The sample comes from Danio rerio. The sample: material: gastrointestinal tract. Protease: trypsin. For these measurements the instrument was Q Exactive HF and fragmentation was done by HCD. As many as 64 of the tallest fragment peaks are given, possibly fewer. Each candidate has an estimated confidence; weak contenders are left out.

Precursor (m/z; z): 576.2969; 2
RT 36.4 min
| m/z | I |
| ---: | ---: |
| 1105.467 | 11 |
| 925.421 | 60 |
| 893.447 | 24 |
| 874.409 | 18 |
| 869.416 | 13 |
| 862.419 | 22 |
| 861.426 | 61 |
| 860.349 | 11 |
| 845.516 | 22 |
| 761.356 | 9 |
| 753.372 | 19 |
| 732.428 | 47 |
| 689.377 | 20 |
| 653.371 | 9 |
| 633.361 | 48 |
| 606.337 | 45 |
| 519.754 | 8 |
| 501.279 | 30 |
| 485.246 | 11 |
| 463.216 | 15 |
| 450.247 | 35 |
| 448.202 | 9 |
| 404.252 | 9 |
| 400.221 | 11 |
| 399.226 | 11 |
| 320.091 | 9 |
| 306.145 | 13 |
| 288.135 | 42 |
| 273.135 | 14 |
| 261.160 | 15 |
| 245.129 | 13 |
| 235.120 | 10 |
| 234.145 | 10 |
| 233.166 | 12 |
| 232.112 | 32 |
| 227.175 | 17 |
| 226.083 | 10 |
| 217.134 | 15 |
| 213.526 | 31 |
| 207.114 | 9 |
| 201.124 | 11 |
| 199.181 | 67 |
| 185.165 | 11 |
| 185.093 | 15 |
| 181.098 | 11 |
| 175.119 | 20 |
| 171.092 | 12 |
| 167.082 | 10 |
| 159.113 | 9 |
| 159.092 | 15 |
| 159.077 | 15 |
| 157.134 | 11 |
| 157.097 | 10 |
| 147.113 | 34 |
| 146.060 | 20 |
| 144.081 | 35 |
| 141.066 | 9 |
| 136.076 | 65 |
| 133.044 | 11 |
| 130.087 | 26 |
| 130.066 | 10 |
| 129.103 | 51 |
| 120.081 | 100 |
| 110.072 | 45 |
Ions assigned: 175.119 [y1] | 450.247 [y4] | 606.337 [y6] | 753.372 [y7] | 925.421 [y8] | 463.216 [y8++] | 519.754 [y9++] | 227.175 [b2] | 399.226 [b3] | 689.377 [y7-CH4SO] | 861.426 [y8-CH4SO] | 199.181 [a2] | 120.081 [immonium F]
Top hit: LID[+57.0215]M[+15.9949]GVAGFR [0.90]
Modified residues: carbamidomethylation on D3 and oxidation on M4
Backbone bonds with an ion: 6 of 9
Source protein: Alpha-amylase (amy2a, Q6P5J0)
Protein positions: 201-210
Taxon: Danio rerio
Neutral mass: 1150.579 Da
Stretches of unproven order: G5-V6, A7-F9